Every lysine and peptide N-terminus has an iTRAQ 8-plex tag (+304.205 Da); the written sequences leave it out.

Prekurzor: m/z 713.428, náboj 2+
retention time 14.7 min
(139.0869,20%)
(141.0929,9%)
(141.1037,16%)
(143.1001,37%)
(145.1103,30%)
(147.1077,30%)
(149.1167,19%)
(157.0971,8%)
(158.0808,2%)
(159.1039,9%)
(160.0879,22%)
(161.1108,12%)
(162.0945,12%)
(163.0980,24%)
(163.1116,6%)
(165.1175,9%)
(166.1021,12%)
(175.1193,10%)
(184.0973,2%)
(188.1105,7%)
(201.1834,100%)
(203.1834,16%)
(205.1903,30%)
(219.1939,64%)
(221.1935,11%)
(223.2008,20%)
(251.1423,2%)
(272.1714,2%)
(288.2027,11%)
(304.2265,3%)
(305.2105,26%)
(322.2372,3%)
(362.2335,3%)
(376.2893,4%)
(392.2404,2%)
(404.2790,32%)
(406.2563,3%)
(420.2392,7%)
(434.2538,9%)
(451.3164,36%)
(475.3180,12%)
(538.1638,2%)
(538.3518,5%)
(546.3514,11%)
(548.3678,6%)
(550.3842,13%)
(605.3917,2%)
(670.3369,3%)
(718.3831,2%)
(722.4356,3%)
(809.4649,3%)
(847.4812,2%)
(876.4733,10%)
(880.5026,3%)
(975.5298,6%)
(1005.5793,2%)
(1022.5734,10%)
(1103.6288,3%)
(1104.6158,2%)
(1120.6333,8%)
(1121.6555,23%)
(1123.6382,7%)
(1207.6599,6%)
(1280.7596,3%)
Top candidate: VAAASGDVK (very strong)
Modifications: only the fixed ones | Formula: C48[13C]14H108N16[15N]2O19 | Matched intensity: 20% | Bond coverage: 7 of 8 | From protein: Small ribosomal subunit protein mS27 (A0A3Q1HK30) | Protein positions: 271-279 | Taxon: Acanthochromis polyacanthus | Neutral mass: 1424.841 Da | Residues the ladder does not order: G6-D7
Explained peaks:
(139.0869,20%) <?>
(141.0929,9%) <?>
(141.1037,16%) <?>
(143.1001,37%) <?>
(145.1103,30%) <?>
(147.1077,30%) <?>
(149.1167,19%) <?>
(157.0971,8%) <?>
(158.0808,2%) <?>
(159.1039,9%) <?>
(160.0879,22%) <?>
(161.1108,12%) <?>
(162.0945,12%) <?>
(163.0980,24%) <?>
(163.1116,6%) <?>
(165.1175,9%) <?>
(166.1021,12%) <?>
(175.1193,10%) <?>
(184.0973,2%) <?>
(188.1105,7%) <?>
(201.1834,100%) <?>
(203.1834,16%) <?>
(205.1903,30%) <?>
(219.1939,64%) <?>
(221.1935,11%) <?>
(223.2008,20%) <?>
(251.1423,2%) <?>
(272.1714,2%) <?>
(288.2027,11%) <?>
(304.2265,3%) <?>
(305.2105,26%) <whole tag>
(322.2372,3%) <?>
(362.2335,3%) <?>
(376.2893,4%) <a1>
(392.2404,2%) <?>
(404.2790,32%) <b1>
(406.2563,3%) <?>
(420.2392,7%) <?>
(434.2538,9%) <?>
(451.3164,36%) <y1>
(475.3180,12%) <b2>
(538.1638,2%) <?>
(538.3518,5%) <?>
(546.3514,11%) <b3>
(548.3678,6%) <?>
(550.3842,13%) <y2>
(605.3917,2%) <?>
(670.3369,3%) <?>
(718.3831,2%) <?>
(722.4356,3%) <y4>
(809.4649,3%) <y5>
(847.4812,2%) <?>
(876.4733,10%) <b7>
(880.5026,3%) <y6>
(975.5298,6%) <b8>
(1005.5793,2%) <?>
(1022.5734,10%) <y8>
(1103.6288,3%) <?>
(1104.6158,2%) <?>
(1120.6333,8%) <?>
(1121.6555,23%) <?>
(1123.6382,7%) <?>
(1207.6599,6%) <?>
(1280.7596,3%) <?>

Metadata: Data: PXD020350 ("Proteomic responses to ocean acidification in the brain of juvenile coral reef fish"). The specimen is from Acanthochromis polyacanthus. Proteolysis: trypsin. The spectra were recorded on Q Exactive HF.